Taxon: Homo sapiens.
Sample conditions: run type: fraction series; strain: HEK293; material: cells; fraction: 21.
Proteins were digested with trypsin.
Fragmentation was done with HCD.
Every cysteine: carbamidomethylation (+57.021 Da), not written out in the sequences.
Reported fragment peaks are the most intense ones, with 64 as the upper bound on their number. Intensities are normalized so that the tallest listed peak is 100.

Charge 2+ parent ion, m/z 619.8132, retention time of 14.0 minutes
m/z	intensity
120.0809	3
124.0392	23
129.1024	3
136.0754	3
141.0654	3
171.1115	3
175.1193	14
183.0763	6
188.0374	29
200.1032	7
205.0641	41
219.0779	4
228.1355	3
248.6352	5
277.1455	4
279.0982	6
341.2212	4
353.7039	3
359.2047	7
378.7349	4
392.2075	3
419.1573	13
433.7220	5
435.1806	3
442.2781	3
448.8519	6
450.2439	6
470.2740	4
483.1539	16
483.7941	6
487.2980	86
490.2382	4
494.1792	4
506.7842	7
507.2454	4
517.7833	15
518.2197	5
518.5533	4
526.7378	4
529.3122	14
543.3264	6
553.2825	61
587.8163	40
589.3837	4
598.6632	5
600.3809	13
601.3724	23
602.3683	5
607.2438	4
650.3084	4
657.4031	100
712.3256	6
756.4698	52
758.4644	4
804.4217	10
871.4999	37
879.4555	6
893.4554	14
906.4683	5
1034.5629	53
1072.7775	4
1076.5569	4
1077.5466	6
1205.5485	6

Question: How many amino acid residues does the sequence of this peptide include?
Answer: 11 residues.

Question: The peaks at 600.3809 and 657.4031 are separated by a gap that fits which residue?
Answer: Between the peaks lies a gap of 57.0222, matching glycine (G), for which the residue mass is 57.0215.

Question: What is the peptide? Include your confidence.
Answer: GM[Oxidation]YDVGLPSRK
Assignment confidence: confident

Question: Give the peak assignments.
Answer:
ion	m/z
y1-H2O	129.1024
immonium Y	136.0754
b2-CH4SO	141.0654
int. GL	171.1115
b2	205.0641
int. YD	279.0982
y7 2+	378.7349
b4-CH4SO	419.1573
y4-NH3	470.2740
b4	483.1539
y4	487.2980
y9 2+	517.7833
b5-CH4SO	518.2197
prec-CH4SO 2+	587.8163
y5	600.3809
y6	657.4031
y7	756.4698
y8	871.4999
y9	1034.5629

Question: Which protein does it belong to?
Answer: UDP-N-acetylhexosamine pyrophosphorylase (UAP1, Q16222), residues 123 to 133.

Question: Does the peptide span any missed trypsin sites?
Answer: Missed after R10; count 1.

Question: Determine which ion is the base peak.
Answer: At m/z 657.4031 the ion is y6, which denotes the last 6 residues (GLPSRK), charge 1+.

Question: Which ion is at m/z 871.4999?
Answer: m/z 871.4999 is due to y8, that is, the last 8 residues (DVGLPSRK), charge 1+.